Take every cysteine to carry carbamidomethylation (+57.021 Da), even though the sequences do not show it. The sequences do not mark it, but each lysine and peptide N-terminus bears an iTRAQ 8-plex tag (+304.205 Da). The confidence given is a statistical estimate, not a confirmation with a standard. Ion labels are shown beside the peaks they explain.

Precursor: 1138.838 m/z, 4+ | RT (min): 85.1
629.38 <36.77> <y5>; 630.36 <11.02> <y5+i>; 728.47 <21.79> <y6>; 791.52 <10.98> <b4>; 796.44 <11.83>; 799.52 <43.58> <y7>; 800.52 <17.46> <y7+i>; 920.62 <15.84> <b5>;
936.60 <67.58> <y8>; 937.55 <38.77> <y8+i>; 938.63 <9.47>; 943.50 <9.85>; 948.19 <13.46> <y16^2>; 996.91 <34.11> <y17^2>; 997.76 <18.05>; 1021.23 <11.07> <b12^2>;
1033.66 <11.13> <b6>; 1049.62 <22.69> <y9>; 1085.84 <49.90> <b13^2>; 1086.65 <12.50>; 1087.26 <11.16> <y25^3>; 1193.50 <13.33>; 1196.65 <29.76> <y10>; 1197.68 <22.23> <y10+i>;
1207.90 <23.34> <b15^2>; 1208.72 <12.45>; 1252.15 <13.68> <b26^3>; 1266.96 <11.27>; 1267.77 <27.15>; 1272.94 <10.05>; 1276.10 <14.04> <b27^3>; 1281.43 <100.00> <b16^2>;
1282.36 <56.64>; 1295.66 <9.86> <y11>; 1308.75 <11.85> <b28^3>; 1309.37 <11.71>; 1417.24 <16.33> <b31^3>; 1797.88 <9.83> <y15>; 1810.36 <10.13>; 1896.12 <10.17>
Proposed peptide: NCVIELNFGQKEEPFFPPPEEFVFIHAVPVEER
Match probability: 99%
Modified residues: only the fixed ones
Cleavages seen: 18 of 32
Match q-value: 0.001
Source protein: Heterogeneous nuclear ribonucleoprotein U-like protein 2 (Hnrnpul2, A6HZV0)
Precursor neutral mass: 4551.323 Da
Order taken from the database: N1-I4, N7-F8, G9-E12, P14-F15, P19-F22, P29-E31, E32-R33

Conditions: Sample: Rattus rattus. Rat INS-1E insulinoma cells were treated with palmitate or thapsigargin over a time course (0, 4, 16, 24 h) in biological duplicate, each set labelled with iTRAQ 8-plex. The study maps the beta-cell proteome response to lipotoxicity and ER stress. Sample details: material: INS-1E insulinoma cells; strain: INS-1E. Peptides were produced with trypsin as the protease. Instrument = LTQ Orbitrap Velos; fragmentation = CID. MS2 resolution: low (0.5 m/z tolerance).